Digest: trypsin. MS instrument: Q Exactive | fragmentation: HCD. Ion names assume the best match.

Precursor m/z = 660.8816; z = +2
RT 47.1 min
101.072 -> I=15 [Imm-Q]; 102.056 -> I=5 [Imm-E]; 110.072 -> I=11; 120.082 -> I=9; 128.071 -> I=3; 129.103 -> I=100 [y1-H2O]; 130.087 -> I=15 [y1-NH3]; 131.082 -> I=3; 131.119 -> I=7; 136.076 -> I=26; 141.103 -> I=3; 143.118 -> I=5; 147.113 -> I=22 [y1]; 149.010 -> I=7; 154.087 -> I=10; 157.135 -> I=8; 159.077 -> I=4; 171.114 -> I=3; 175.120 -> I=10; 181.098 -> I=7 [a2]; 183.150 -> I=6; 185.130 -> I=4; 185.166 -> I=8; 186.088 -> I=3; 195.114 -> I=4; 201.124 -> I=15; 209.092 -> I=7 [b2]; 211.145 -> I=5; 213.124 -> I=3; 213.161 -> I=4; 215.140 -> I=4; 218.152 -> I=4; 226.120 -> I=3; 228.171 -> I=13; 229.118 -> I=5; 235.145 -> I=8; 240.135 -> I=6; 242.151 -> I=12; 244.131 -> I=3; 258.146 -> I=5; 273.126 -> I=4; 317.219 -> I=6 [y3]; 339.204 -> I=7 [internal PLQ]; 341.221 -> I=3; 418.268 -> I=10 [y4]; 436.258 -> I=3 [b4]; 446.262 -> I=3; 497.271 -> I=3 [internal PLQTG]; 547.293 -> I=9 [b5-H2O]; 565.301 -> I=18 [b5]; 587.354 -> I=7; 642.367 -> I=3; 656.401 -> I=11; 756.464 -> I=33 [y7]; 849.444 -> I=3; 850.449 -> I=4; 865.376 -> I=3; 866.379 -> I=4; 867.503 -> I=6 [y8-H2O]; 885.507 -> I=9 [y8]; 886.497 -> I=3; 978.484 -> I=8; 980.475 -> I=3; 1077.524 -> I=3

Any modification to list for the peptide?
Yes, the following: cyclisation to pyroglutamate on the N-terminus.

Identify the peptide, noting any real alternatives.
(pyro)-QPVKEPLQTGIK (99%)

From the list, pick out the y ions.
y1, y3, y4, y7 and y8.

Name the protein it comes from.
ATP synthase subunit alpha (atpA, A0A1V6LY84, Candidatus Brocadia), residues 140 to 151; the same sequence is also encoded elsewhere (other genes: 1).

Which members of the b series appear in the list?
b2, b4 and b5.

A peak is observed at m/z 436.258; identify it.
m/z 436.258 is labelled b4, which refers to the first 4 residues (QPVK), charge 1+.